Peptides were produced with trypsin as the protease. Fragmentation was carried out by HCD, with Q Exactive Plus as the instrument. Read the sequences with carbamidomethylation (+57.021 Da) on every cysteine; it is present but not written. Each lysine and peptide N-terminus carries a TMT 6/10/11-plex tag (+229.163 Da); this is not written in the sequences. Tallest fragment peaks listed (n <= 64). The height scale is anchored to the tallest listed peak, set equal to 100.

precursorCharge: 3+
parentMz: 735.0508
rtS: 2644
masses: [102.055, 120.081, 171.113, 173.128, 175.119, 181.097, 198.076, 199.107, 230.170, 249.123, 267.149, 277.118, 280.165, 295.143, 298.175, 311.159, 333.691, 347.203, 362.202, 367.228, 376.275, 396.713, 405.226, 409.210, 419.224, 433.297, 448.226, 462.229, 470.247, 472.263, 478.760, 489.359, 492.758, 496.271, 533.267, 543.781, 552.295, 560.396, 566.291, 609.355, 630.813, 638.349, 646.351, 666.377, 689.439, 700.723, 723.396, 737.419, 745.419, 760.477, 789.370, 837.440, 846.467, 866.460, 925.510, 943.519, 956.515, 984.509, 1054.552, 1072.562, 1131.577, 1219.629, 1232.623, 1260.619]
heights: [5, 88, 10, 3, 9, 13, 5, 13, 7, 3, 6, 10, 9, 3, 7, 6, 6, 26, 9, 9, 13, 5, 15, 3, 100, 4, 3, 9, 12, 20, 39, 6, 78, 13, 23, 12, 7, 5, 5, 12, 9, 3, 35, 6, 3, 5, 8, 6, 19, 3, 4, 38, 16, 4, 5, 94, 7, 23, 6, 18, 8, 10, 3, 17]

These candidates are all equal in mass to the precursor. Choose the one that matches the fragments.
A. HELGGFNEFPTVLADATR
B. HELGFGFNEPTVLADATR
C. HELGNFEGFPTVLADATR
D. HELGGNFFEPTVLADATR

The peptide is HELGGNFFEPTVLADATR (D). Count of matched b and y ions: 21 for A, 19 for B, 16 for C and 26 for D.

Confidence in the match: 99%
Identified fragments: 175.119 -> y1+, 347.203 -> y3+, 462.229 -> y4+, 533.267 -> y5+, 646.351 -> y6+, 745.419 -> y7+, 846.467 -> y8+, 943.519 -> y9+, 472.263 -> y9++, 1072.562 -> y10+, 1219.629 -> y11+, 367.228 -> b1+, 496.271 -> b2+, 609.355 -> b3+, 666.377 -> b4+, 333.691 -> b4++, 723.396 -> b5+, 362.202 -> b5++, 837.440 -> b6+, 419.224 -> b6++, 984.509 -> b7+, 492.758 -> b7++, 1131.577 -> b8+, 566.291 -> b8++, 1260.619 -> b9+, 630.813 -> b9++, 925.510 -> y9-H2O+, 1054.552 -> y10-H2O+, 956.515 -> a7+, 1232.623 -> a9+, 171.113 -> int(LG), 181.097 -> int(PT-H2O), 199.107 -> int(PT), 249.123 -> int(FE-CO), 267.149 -> int(FF-CO), 277.118 -> int(FE), 280.165 -> int(PTV-H2O), 295.143 -> int(FF), 298.175 -> int(PTV), 102.055 -> imm(E), 120.081 -> imm(F), 230.170 -> tag ion